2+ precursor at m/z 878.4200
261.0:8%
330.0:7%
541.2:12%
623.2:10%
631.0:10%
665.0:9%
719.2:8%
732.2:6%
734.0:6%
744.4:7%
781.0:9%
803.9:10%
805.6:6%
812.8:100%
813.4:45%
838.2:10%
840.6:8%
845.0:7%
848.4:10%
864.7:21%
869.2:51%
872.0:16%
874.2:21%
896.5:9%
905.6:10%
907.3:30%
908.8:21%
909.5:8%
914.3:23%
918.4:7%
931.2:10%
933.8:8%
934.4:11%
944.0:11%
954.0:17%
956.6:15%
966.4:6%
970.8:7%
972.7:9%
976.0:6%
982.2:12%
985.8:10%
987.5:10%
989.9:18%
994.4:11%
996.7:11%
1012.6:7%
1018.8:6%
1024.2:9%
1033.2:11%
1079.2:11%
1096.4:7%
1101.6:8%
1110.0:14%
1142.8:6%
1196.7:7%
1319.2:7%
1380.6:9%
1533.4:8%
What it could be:
1. VIMGETLYSDSWLEI (strong, 90%)
PTMs: none
Molecular formula: C80H122N16O26S
Calculated mass: 1754.8437 Da
Precursor error: -10.4 ppm
Matched intensity: 15%
Bond coverage: 5 of 14
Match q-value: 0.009
From protein: MetH: 5-methyltetrahydrofolate corrinoid/iron-sulfur protein methyltransferase (metH, K0NKT0)
Protein positions: 287-301
Organism: Desulfobacula toluolica
Marked peaks:
261.0  y2
869.2  parent-H2O^2+
907.3  b8
966.4  a9
994.4  b9
1012.6  y8
1196.7  b11

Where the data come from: This one is from Desulfobacula toluolica Tol2. Sample conditions: strain: Tol2; material: cells. Protease used: trypsin. Measured on Bruker Daltonics amaZon series. Expect fragment mass errors of up to 0.5 m/z.